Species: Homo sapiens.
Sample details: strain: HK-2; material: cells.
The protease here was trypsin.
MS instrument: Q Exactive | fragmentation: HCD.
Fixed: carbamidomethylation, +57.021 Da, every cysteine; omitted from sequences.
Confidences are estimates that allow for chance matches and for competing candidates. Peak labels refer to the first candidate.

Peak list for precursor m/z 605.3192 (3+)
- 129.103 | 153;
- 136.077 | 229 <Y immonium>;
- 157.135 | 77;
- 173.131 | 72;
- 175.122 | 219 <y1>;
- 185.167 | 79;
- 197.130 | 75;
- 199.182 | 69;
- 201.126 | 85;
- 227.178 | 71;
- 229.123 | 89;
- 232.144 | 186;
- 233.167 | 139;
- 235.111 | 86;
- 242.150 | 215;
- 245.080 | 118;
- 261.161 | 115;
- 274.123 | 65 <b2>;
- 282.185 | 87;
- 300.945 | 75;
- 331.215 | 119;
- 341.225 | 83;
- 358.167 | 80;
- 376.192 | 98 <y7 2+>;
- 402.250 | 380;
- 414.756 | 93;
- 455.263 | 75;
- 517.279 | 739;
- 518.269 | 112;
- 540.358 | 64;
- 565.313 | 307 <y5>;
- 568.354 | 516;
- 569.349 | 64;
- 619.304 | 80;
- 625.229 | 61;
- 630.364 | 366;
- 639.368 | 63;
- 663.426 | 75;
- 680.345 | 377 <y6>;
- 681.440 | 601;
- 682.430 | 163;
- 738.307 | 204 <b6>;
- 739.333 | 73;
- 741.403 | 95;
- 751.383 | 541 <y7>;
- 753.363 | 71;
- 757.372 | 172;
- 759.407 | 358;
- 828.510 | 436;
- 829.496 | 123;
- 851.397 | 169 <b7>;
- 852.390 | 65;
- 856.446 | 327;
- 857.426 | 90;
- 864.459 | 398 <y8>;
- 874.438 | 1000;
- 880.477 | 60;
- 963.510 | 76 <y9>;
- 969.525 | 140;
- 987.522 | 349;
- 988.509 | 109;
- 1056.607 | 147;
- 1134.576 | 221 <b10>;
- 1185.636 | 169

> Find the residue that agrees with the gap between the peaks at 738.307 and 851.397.
Measured gap 113.090 versus residue mass 113.084: a match to leucine or isoleucine (L/I).

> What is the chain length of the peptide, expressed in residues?
It contains 16 residues.

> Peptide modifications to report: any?
No, there is none to report.

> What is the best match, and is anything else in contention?
ICTAYELVLADGSFVR
How sure: secure

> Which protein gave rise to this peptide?
Delta(24)-sterol reductase (DHCR24, Q15392), residues 186 to 201.

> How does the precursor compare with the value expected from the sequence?
Calc. m/z 605.3100, error +15.3 ppm.

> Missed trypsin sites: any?
None were missed.

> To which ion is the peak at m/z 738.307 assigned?
m/z 738.307 corresponds to b6, i.e. the first 6 residues (ICTAYE), charge 1+.